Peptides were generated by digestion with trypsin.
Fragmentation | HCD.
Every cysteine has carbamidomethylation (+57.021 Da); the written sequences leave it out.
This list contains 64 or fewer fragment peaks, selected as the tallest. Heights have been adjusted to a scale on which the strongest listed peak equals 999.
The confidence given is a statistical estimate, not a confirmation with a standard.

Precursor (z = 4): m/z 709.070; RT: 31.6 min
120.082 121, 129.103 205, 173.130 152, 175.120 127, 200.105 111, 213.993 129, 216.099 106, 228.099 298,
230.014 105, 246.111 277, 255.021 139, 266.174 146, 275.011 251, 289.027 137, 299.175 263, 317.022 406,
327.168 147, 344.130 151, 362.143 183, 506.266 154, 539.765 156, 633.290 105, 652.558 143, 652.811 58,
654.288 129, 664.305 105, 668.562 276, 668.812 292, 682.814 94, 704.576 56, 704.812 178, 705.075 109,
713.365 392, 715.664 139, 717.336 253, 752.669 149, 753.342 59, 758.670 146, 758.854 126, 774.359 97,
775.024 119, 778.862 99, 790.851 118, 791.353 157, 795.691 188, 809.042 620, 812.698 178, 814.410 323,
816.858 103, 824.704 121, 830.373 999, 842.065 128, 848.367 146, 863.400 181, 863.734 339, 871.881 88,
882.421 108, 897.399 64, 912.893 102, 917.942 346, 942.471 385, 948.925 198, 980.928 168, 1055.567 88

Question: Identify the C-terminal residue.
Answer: Arginine (R)

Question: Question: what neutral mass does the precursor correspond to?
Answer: The neutral mass is 2832.251 Da, from (m/z − 1.00728) × 4.

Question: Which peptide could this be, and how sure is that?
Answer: {"SGTVSQEALHQDM[Oxidation]PEESSEEDSLRR": "90%"}

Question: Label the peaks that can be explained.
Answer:
| m/z | ion |
|---|---|
| 175.120 | y1 |
| 228.099 | b3-H2O |
| 246.111 | b3 |
| 266.174 | y4++ |
| 327.168 | b4-H2O |
| 539.765 | y9++ |
| 654.288 | y16+++ |
| 668.812 | y11++ |
| 704.576 | prec-H2O++++ |
| 704.812 | prec-NH3++++ |
| 715.664 | y18+++ |
| 717.336 | y12++ |
| 758.670 | y19+++ |
| 758.854 | y13-CH4SO++ |
| 790.851 | y13++ |
| 791.353 | y13++ isotope |
| 830.373 | y21+++ |
| 848.367 | y14++ |
| 863.400 | y22+++ |
| 863.734 | y22+++ isotope |
| 912.893 | b17-H2O++ |
| 948.925 | y16-CH4SO++ |
| 980.928 | y16++ |

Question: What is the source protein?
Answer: Activating molecule in BECN1-regulated autophagy protein 1 (AMBRA1, Q9C0C7), residues 667 to 691.

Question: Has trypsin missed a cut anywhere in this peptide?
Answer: 1, after R24.

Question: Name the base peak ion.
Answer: That peak, m/z 830.373, is y21+++: the last 21 residues (SQEALHQDMPEESSEEDSLRR), charge 3+.

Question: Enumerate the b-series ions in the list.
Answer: b3.